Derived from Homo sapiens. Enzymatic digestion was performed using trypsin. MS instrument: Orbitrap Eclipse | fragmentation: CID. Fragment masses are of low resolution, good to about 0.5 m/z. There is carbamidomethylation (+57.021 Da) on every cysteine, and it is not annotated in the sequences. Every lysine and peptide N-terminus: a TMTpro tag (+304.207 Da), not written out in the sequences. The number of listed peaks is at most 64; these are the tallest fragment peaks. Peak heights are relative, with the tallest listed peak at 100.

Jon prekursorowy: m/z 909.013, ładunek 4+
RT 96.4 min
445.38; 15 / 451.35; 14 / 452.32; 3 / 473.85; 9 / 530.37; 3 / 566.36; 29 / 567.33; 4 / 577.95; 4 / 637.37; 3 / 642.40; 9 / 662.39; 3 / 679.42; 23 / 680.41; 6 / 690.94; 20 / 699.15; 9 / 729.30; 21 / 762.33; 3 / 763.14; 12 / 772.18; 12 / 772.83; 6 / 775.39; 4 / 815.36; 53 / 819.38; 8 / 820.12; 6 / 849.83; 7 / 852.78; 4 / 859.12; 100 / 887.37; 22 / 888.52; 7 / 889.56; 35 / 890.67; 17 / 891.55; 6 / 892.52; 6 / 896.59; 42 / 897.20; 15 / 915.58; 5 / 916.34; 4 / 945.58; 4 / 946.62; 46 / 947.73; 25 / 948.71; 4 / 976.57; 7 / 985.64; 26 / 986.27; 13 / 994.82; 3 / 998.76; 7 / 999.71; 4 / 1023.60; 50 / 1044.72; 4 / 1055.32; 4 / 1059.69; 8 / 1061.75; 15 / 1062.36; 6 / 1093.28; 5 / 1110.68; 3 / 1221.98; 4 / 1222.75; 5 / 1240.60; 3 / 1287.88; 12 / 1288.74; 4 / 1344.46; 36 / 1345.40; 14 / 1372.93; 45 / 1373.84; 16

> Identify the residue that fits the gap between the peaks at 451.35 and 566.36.
Between the peaks lies a gap of 115.01, matching aspartate (D), for which the residue mass is 115.03.

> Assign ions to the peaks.
451.35 is y1 | 566.36 is y2 | 679.42 is y3 | 889.56 is y5 | 445.38 is y5++ | 946.62 is y6 | 473.85 is y6++ | 1059.69 is y7 | 530.37 is y7++ | 998.76 is y12++ | 1055.32 is y13++ | 775.39 is b4 | 577.95 is b7++ | 642.40 is b8++ | 699.15 is b9++ | 763.14 is b10++ | 819.38 is b11++ | 690.94 is b12+++ | 1093.28 is b13++ | 729.30 is b13+++ | 772.18 is b14+++ | 815.36 is b15+++ | 1287.88 is b16++ | 859.12 is b16+++ | 1344.46 is b17++ | 896.59 is b17+++ | 1372.93 is b18++ | 1023.60 is b21+++ | 1061.75 is b22+++ | 452.32 is y1 M+1 | 567.33 is y2 M+1 | 680.41 is y3 M+1 | 890.67 is y5 M+1 | 947.73 is y6 M+1

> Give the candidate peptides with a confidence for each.
DIEIIHEELQLKDEEMIGPIIDK
Confidence: very high

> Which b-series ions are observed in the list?
b4, b7, b8, b9, b10, b11, b12, b13, b14, b15, b16, b17, b18, b21 and b22.